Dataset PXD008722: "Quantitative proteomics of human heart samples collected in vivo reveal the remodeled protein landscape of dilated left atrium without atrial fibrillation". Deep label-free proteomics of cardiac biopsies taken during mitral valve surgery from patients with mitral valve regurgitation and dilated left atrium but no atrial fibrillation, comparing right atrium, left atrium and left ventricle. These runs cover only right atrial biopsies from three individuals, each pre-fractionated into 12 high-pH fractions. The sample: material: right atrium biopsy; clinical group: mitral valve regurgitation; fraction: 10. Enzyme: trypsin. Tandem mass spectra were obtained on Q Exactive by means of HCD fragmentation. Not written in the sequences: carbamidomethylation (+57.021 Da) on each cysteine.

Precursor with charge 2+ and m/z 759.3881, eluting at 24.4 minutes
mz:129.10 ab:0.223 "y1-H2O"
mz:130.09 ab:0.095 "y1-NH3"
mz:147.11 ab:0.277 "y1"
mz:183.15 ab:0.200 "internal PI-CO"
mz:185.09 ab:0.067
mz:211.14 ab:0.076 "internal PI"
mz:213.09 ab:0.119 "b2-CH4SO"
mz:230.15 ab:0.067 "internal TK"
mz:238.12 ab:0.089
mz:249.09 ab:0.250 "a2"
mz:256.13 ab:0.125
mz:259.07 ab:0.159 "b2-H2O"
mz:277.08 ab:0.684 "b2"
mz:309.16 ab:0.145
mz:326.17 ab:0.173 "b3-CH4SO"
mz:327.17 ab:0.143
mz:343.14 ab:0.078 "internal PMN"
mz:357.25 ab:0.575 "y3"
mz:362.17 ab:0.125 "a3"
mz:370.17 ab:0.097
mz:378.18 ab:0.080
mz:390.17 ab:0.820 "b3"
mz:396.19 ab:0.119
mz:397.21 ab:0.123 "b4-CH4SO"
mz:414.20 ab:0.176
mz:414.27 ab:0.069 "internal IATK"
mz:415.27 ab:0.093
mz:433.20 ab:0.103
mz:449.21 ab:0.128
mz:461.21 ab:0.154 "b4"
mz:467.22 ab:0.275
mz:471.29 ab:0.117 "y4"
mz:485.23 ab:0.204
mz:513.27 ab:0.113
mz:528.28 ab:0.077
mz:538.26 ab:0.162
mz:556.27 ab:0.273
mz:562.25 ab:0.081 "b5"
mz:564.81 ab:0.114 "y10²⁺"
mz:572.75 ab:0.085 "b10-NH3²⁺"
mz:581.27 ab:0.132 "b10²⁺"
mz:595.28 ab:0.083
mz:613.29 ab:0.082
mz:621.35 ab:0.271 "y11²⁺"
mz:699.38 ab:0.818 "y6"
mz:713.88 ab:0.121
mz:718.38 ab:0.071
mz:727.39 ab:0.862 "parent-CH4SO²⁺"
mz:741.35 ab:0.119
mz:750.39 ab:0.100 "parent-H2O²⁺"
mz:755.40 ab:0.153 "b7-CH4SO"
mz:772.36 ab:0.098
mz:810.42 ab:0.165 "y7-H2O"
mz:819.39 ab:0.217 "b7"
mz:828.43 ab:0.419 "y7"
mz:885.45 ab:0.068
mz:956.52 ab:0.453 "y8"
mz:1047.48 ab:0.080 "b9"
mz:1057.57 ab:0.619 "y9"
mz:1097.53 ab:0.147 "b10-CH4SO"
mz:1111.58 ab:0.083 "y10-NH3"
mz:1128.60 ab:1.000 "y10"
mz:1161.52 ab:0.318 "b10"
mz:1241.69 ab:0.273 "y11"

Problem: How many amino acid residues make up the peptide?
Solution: Peptide length = 13 residues.

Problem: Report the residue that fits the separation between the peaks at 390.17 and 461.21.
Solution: Here the gap is 71.04, a match for alanine (A) with its residue mass of 71.04.

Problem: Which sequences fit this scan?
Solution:
  M[Oxidation]EIATKEPMNPIK (99%)

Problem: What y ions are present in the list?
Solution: y1, y3, y4, y6, y7, y8, y9, y10 and y11.

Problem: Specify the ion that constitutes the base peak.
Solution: Ion: y10. m/z: 1128.60. Corresponds to the last 10 residues (ATKEPMNPIK), charge 1+.

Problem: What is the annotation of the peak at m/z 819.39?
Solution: The peak at m/z 819.39 is the ion b7, which here means the first 7 residues (MEIATKE), charge 1+.